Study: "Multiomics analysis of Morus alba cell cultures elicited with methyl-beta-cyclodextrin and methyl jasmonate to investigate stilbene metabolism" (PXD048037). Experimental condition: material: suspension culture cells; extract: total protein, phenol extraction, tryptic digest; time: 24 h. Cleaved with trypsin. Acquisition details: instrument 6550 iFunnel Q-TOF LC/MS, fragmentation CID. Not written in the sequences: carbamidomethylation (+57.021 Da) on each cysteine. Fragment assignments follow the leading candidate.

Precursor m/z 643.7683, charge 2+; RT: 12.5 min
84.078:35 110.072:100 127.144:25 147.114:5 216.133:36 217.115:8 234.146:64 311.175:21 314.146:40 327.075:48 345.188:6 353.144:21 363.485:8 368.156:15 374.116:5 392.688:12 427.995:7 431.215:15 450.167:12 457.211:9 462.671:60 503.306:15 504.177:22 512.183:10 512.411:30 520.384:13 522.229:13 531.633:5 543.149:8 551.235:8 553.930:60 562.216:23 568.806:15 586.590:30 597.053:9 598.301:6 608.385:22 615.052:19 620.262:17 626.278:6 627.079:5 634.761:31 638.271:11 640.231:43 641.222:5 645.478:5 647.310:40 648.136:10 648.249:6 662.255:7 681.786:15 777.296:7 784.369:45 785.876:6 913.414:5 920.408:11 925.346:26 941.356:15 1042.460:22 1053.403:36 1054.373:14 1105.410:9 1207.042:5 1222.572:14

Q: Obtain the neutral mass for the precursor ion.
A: A neutral mass of 1285.522 Da follows from (m/z − 1.00728) × 2.

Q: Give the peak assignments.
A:
  110.07 immonium H
  147.11 y1
  216.13 y2-H2O
  217.12 y2-NH3
  234.15 y2
  374.12 b3
  392.69 y6^2
  457.21 y7^2
  462.67 b7^2
  551.24 EHHF internal
  634.76 parent-H2O^2
  640.23 b5
  647.31 y5
  784.37 y6
  913.41 y7
  1042.46 y8
  1053.40 b8

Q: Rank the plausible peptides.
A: [+42.0106]-SDEEHHFESK
Assignment confidence: secure, 99%

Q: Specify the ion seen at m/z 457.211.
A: Assignment for m/z 457.211: y7^2, i.e. the last 7 residues (EHHFESK), charge 2+.